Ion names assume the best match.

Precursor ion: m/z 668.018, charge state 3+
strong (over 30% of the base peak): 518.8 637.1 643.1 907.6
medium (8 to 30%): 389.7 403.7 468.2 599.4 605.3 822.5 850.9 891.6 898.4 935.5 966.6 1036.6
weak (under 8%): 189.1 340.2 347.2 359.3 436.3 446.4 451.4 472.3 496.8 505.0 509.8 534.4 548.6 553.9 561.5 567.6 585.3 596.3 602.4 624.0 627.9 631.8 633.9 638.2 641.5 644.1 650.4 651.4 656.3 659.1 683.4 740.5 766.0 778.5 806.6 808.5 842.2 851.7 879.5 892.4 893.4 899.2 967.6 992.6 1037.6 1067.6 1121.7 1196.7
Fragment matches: 740.5 is y8, 966.6 is y10, 1067.6 is y11, 1196.7 is y12, 596.3 is b2, 806.6 is b4, 403.7 is b4++, 935.5 is b5, 468.2 is b5++, 1036.6 is b6, 518.8 is b6++, 631.8 is b8++, 822.5 is b12++, 850.9 is b13++, 907.6 is b14++, 842.2 is b13-H2O++, 898.4 is b14-H2O++, 778.5 is a4, 967.6 is y10 isotope, 1037.6 is b6 isotope
First choice: [+304.2071]-MC[+57.0215]PIETPEGPNIGLIG
Confidence: fairly high, 90%
Next best: none
PTMs: a TMTpro tag on the N-terminus and carbamidomethylation on C2; Matched intensity: 44%; Measured neutral mass: 2001.032 Da; Peptide ends: one end was not made by the enzyme

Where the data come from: Sample from Streptomyces venezuelae. Sample details: strain: NRRL B-65442; material: mycelium from agar colonies; time: 5 days; mixed channels: wild type and mtrA deletion, each on MYM agar and R2YE agar; genome: NZ_CP018074.1. Digested with trypsin. The instrument in this experiment was Orbitrap Eclipse; ions were fragmented by CID. Fragment m/z values are accurate only to about 0.5.